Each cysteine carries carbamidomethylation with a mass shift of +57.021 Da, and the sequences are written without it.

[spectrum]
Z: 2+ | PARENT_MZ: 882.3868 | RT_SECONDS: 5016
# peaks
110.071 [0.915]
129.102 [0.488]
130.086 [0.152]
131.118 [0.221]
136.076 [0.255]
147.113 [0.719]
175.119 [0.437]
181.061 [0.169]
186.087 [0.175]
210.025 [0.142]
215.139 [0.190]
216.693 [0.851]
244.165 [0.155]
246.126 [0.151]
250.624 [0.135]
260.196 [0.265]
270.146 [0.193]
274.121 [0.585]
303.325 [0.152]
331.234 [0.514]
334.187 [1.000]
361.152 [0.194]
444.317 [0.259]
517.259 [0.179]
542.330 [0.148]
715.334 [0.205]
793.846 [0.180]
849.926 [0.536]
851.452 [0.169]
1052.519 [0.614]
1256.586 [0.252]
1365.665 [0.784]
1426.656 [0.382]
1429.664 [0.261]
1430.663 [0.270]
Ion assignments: 129.10 (y1-18), 130.09 (y1-17), 136.08 (imm Y), 147.11 (y1), 246.13 (a2), 260.20 (y2), 274.12 (b2), 331.23 (y3), 361.15 (b3), 444.32 (y4), 851.45 (y7), 1052.52 (y9), 1256.59 (y11), 1426.66 (y13-64)
Candidates, best first:
  ICSM[Oxidation]GM[Oxidation]SNDYELAIK (confidence 99%)
Elemental formula: C72H118N18O27S3; Theoretical neutral mass: 1762.7576 Da; Error: +0.8 ppm; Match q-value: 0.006; Order taken from the database: I1-C2, G5-M6, S7-N8, D9-E11

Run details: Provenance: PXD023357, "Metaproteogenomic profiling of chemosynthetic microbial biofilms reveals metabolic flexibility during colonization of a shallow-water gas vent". Conditions of this sample: organism: microbial mat metagenome (Epsilon- and Gammaproteobacteria); material: filamentous microbial biofilm; setting: shallow-water marine gas vent, about 3 m depth; extract: total protein, Laemmli buffer and urea, in-gel trypsin digest; method: label-free nanoLC-MS/MS, C18, Q Exactive HF, data-dependent acquisition. Cleaved with trypsin.